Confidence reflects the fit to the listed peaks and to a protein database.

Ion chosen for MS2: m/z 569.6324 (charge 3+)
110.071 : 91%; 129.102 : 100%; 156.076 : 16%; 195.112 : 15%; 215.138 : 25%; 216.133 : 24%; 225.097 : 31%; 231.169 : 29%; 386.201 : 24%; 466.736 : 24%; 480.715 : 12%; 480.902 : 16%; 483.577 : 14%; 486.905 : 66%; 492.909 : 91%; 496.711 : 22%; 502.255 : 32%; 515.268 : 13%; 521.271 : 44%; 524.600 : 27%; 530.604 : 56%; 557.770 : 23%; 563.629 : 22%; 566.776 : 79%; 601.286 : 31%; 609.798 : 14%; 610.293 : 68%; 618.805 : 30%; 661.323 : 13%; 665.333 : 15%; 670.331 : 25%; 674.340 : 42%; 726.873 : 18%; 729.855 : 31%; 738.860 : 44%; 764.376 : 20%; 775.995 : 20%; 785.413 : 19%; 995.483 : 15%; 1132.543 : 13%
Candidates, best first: {"HSAPRSGAPAAESKEIV": "99%"}
Protein match: 14 kDa phosphohistidine phosphatase (PHPT1, Q9NRX4) | Residues the ladder does not order: A3-A8, P9-A10, I16-V17
Peak identities:
| m/z | ion |
|---|---|
| 110.071 | imm. H |
| 566.776 | b12++ |
| 610.293 | b13++ |
| 738.860 | b15++ |
| 674.340 | b14++ |
| 502.255 | b11++ |
| 601.286 | b13-H2O++ |
| 225.097 | b2 |
| 729.855 | b15-H2O++ |
| 231.169 | y2 |
| 466.736 | b10++ |
| 216.133 | internal SK |
| 557.770 | b12-H2O++ |
| 563.629 | precursor-H2O+++ |
| 764.376 | b8 |
| 785.413 | y16++ |
| 665.333 | b14-H2O++ |
| 1132.543 | b12 |

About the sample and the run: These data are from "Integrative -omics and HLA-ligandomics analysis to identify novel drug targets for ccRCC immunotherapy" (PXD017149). The sample comes from Homo sapiens. Recorded for this sample: material: tumor tissue; clinical group: clear cell renal cell carcinoma; extract: HLA class II peptides (Tü39 and L243 immunoprecipitation). No digest: the peptides were measured without adding a protease. For these measurements the instrument was LTQ Orbitrap and fragmentation was done by HCD.